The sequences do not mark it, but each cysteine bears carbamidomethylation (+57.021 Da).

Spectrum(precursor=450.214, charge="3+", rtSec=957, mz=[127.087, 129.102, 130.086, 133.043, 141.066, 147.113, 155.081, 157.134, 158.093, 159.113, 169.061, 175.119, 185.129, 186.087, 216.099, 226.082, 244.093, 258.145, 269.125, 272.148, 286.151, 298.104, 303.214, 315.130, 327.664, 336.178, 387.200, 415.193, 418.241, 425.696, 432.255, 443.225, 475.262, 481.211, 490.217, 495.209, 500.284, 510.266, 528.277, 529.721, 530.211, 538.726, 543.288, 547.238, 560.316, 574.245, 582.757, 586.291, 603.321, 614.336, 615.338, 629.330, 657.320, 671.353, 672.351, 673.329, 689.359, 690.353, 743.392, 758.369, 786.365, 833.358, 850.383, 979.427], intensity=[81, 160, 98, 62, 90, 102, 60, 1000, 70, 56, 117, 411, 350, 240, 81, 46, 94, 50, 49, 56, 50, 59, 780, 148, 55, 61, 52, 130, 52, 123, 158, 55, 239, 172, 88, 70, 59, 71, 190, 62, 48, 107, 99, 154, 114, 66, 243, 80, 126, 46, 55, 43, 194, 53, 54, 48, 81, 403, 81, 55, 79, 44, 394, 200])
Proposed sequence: ALANECSQGDKR [high, 99%]
Mods: only the fixed ones | Theoretical neutral mass: 1347.6201 Da | Intensity explained: 66% | Bonds covered: 10 of 11 | Source protein: ATPase family AAA domain-containing protein 2 (ATAD2, Q6PL18) | Position in protein: 479-490 | Observed mass: 1347.620 Da
Assignments: y1 (175.12); y2 (303.21); y3 (418.24); y4 (475.26); y5 (603.32); y6 (690.35); y7 (850.38); y7++ (425.70); y8 (979.43); y8++ (490.22); y9++ (547.24); y10++ (582.76); b2 (185.13); y1-NH3 (158.09); y5-NH3 (586.29); y6-NH3 (673.33); y7-NH3 (833.36); y8-H2O++ (481.21); y9-NH3++ (538.73); y10-NH3++ (574.25); a2 (157.13); int AN (186.09); int SQ (216.10); int NE-H2O (226.08); int NE (244.09); int ANE (315.13); imm. C(cam) (133.04)

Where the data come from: Organism: Homo sapiens. Conditions of this sample: clinical group: histologically normal; time: adult; material: ovary; extract: SDS-PAGE gel protein fractionation; method: gel fractionation, LTQ Orbitrap Elite; fraction: 06. The enzyme used for digestion was trypsin. The technique used to fragment the peptides was HCD.